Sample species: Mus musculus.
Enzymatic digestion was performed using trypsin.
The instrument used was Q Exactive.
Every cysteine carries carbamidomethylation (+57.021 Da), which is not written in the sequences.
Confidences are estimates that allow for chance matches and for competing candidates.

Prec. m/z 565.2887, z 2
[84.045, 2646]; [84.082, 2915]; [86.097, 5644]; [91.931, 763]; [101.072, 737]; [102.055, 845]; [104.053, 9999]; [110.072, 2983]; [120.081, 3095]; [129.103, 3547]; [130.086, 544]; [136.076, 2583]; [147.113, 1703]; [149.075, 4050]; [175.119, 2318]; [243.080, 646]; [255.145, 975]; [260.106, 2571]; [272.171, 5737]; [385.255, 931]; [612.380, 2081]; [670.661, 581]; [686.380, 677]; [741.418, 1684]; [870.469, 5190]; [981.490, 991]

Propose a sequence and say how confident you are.
MQEENIIPR (confidence 99%)

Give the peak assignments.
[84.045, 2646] [imm. E-H2O]; [84.082, 2915] [?]; [86.097, 5644] [imm. L/I]; [91.931, 763] [?]; [101.072, 737] [imm. Q]; [102.055, 845] [imm. E]; [104.053, 9999] [imm. M]; [110.072, 2983] [?]; [120.081, 3095] [?]; [129.103, 3547] [?]; [130.086, 544] [?]; [136.076, 2583] [?]; [147.113, 1703] [?]; [149.075, 4050] [?]; [175.119, 2318] [y(1)]; [243.080, 646] [b(2)-NH3]; [255.145, 975] [y(2)-NH3]; [260.106, 2571] [b(2)]; [272.171, 5737] [y(2)]; [385.255, 931] [y(3)]; [612.380, 2081] [y(5)]; [670.661, 581] [?]; [686.380, 677] [?]; [741.418, 1684] [y(6)]; [870.469, 5190] [y(7)]; [981.490, 991] [y(8)-NH3]

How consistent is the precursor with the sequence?
Computed m/z 565.2871, giving +2.7 ppm error.

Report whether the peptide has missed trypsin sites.
None present.

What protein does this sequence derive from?
Leucine-rich PPR motif-containing protein, mitochondrial (Lrpprc, Q6PB66), residues 980 to 988.